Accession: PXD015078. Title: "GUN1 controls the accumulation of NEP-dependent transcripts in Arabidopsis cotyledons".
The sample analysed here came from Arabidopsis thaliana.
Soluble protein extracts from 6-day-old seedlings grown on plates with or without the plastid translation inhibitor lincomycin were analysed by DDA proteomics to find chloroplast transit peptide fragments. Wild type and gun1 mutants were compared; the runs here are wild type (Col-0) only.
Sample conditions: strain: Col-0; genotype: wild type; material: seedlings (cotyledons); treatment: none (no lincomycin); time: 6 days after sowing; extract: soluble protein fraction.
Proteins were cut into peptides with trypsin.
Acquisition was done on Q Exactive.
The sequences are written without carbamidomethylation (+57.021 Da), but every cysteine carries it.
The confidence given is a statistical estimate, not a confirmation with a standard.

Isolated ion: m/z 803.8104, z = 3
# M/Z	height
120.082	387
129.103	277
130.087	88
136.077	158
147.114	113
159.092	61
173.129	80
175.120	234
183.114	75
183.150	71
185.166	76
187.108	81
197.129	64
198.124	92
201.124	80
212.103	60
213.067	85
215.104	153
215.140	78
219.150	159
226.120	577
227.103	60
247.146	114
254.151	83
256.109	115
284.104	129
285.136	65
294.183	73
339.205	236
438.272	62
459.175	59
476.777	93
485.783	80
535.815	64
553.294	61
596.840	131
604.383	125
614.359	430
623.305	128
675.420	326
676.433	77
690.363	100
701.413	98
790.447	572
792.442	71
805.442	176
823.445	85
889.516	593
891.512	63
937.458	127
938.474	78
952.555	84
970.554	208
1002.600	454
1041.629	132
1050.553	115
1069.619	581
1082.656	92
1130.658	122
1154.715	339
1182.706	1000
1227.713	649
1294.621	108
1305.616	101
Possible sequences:
#1 VFANLRPATVLPQLVDASTLKR (prob. 0.99)
Mods: none; Share of listed intensity explained: 73%; Precursor neutral mass: 2408.409 Da
Ion assignments:
* 175.120 = y1
* 604.383 = y5
* 675.420 = y6
* 790.447 = y7
* 889.516 = y8
* 1002.600 = y9
* 1130.658 = y10
* 1227.713 = y11
* 614.359 = y11²⁺
* 247.146 = b2
* 701.413 = b6
* 970.554 = b9
* 485.783 = b9²⁺
* 1069.619 = b10
* 1182.706 = b11
* 294.183 = y5-NH3²⁺
* 476.777 = b9-H2O²⁺
* 219.150 = a2
* 1041.629 = a10
* 1154.715 = a11
* 173.129 = internal TV-CO
* 183.114 = internal TV-H2O
* 187.108 = internal VD-CO
* 197.129 = internal TL-H2O
* 198.124 = internal PQ-CO
* 201.124 = internal TV
* 215.104 = internal VD
* 215.140 = internal TL
* 226.120 = internal PQ
* 339.205 = internal LPQ
* 438.272 = internal VLPQ
* 120.082 = Imm-F